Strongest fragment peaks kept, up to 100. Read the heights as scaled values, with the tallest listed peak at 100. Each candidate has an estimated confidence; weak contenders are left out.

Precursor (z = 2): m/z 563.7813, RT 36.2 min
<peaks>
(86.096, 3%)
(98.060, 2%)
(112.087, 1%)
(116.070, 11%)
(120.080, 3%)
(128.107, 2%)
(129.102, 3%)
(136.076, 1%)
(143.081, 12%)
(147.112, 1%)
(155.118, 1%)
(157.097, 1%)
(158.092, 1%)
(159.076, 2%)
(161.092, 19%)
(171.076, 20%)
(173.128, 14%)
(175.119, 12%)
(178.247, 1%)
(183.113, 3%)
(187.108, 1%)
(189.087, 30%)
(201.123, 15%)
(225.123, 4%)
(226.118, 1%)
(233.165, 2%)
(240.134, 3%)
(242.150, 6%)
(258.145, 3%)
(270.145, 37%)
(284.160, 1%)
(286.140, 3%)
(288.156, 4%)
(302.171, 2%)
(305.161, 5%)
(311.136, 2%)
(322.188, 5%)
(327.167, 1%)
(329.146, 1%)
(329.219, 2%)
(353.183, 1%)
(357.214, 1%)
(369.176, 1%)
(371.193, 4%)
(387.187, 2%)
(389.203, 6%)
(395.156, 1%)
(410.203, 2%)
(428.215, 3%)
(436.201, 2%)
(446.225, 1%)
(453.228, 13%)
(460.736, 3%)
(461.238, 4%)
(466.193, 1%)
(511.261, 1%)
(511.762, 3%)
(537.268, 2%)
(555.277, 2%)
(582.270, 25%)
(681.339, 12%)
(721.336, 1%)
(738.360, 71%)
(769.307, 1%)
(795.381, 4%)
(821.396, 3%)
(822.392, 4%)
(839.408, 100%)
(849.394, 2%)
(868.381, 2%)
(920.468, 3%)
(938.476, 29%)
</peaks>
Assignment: STVTGVEMFR, confident, 99%
Modifications: none
Formula: C48H79N13O16S
Intensity explained: 85%
Cleavages seen: 8 of 9
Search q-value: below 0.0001
Source protein: Elongation factor Tu (tuf, A0A2G9IHV0)
Residues: 255-264
Precursor neutral mass: 1125.548 Da
Residues whose order the peaks leave open: S1-T2
Ions assigned:
175.119  y1
322.188  y2
453.228  y3
582.270  y4
681.339  y5
738.360  y6
839.408  y7
938.476  y8
189.087  b2
288.156  b3
389.203  b4
446.225  b5
158.092  y1-NH3
305.161  y2-NH3
436.201  y3-NH3
721.336  y6-NH3
821.396  y7-H2O
920.468  y8-H2O
460.736  y8-H2O 2+
511.261  y9-H2O 2+
171.076  b2-H2O
270.145  b3-H2O
371.193  b4-H2O
428.215  b5-H2O
161.092  a2
129.102  int GV-CO
157.097  int GV
159.076  int TG
173.128  int TV-CO
183.113  int TV-H2O
201.123  int TV
240.134  int VTG-H2O
258.145  int VTG
284.160  int TVT-H2O
286.140  int GVE
302.171  int TVT
357.214  int VTGV
387.187  int TGVE
112.087  R-NH3 immonium
120.080  F immonium

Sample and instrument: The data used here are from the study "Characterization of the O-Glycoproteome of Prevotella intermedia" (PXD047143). Sampled organism(s): Prevotella intermedia ATCC 25611 = DSM 20706. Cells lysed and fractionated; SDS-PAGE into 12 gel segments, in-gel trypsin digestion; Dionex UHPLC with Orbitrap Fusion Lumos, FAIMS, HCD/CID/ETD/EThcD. Experimental condition: strain: ATCC 25611. Digestion of the proteins employed trypsin. The peptides were measured on Orbitrap Fusion Lumos.